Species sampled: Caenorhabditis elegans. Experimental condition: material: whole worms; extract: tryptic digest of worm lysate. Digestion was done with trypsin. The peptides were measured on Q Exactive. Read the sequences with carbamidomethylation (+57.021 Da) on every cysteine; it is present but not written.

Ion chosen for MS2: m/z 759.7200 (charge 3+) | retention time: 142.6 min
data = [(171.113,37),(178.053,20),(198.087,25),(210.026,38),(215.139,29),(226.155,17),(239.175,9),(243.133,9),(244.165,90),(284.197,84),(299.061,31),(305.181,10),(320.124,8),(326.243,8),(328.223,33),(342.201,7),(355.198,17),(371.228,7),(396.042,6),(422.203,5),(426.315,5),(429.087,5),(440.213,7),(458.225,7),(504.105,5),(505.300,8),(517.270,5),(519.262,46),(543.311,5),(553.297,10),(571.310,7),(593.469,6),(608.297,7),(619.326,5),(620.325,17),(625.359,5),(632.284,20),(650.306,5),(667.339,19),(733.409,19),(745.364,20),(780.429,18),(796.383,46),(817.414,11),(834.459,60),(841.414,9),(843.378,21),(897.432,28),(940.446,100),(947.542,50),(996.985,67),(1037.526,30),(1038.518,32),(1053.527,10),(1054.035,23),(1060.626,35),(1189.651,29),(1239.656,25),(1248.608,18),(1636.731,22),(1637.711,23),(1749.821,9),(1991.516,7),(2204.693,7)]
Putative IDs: {"GLLLSCIRDPNPCIFFEPK with an M+1 precursor": "90%"}
Modifications: only the fixed ones; Explained intensity: 35%; Backbone bonds with an ion: 7 of 18; Protein match: 2-oxoisovalerate dehydrogenase subunit beta, mitochondrial (bckd-1b, Q93619); Location: 197-215; Organism: Caenorhabditis elegans; Residues whose order the peaks leave open: G1-L2, L4-D9, P10-N11, P12-C13, F15-E17, P18-K19
Identified fragments:
171.113 b2
226.155 y2-H2O
244.165 y2
284.197 b3
355.198 y3-H2O
519.262 y8++
620.325 b11++
667.339 y5
780.429 y6
996.985 y16++
1053.527 y17++
1054.035 y17++ isotope
1239.656 b11
1248.608 y10